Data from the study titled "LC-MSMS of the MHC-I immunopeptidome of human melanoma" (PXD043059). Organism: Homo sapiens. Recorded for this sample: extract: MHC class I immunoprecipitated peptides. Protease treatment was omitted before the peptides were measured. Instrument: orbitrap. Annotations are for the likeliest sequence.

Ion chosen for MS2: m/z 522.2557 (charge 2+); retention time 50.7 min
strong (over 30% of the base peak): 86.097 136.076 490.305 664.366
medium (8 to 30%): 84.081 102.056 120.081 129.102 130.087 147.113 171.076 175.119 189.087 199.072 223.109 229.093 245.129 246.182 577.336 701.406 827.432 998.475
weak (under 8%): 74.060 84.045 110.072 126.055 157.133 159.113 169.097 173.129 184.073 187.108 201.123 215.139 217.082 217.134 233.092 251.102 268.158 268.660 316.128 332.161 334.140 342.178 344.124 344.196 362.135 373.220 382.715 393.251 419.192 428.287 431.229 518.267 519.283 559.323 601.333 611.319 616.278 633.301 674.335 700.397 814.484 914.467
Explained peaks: 84.045 [imm. E-H2O], 84.081 [imm. K-NH3], 102.056 [a1], 120.081 [imm. F], 129.102 [y1-H2O], 130.087 [y1-NH3], 136.076 [imm. Y], 147.113 [y1], 189.087 [a2], 199.072 [b2-H2O], 217.082 [b2], 217.134 [internal PF-CO], 223.109 [internal SY-CO], 233.092 [internal SY-H2O], 245.129 [internal PF], 246.182 [y2], 251.102 [internal SY], 332.161 [internal SPF], 344.196 [internal PFV], 362.135 [b3-H2O], 393.251 [y3], 419.192 [internal SSPF], 431.229 [internal SPFV], 490.305 [y4], 559.323 [y5-H2O], 577.336 [y5], 664.366 [y6], 827.432 [y7], 914.467 [y8]
Proposed sequence: ESYSSPFVK (high, 99%)
Modified residues: none | Calculated monoisotopic mass: 1042.4971 Da | Bond coverage: 8 of 8 | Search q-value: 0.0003 | From protein: Sterile alpha motif domain-containing protein 9 (SAMD9, Q5K651) | Residues: 699-707 | Neutral mass: 1042.497 Da